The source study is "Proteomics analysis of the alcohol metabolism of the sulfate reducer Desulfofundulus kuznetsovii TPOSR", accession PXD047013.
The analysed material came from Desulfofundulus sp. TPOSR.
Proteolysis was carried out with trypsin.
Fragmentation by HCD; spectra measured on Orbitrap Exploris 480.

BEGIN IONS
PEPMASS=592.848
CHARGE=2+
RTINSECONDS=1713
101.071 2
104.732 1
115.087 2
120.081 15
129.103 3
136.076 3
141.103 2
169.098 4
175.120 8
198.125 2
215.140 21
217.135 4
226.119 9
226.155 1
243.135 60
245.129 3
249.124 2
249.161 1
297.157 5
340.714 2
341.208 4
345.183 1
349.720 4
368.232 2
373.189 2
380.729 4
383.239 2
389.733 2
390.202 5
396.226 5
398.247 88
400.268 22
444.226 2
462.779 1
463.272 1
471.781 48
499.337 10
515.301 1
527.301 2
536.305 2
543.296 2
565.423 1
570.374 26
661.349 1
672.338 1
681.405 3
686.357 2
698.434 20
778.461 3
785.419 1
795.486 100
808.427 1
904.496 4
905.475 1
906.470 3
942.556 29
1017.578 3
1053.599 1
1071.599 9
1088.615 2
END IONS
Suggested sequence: IEFPQAVPKR - 0.99
Modified residues: none
Theoretical neutral mass: 1183.6713 Da
Matched intensity: 91%
Backbone bonds with an ion: 8 of 9
Observed mass: 1183.681 Da
Termini: one end was not made by the enzyme
Residues whose order the peaks leave open: P8-K9
Ion assignments: imm(Q) at 101.071, imm(F) at 120.081, y1 at 175.120, internal-PQ-CO at 198.125, a2 at 215.140, internal-FP-CO at 217.135, internal-PQ at 226.119, internal-PK at 226.155, b2 at 243.135, internal-FP at 245.129, internal-PQA at 297.157, y6-NH3++ at 341.208, y6++ at 349.720, internal-FPQ at 373.189, y3-NH3 at 383.239, y7-NH3++ at 389.733, b3 at 390.202, internal-PQAV at 396.226, y7++ at 398.247, y3 at 400.268, internal-FPQA at 444.226, y8-NH3++ at 463.272, y8++ at 471.781, y4 at 499.337, y9-H2O++ at 527.301, y9++ at 536.305, y5 at 570.374, y6-NH3 at 681.405, b6 at 686.357, y6 at 698.434, y7-NH3 at 778.461, b7 at 785.419, y7 at 795.486, y8 at 942.556, y9 at 1071.599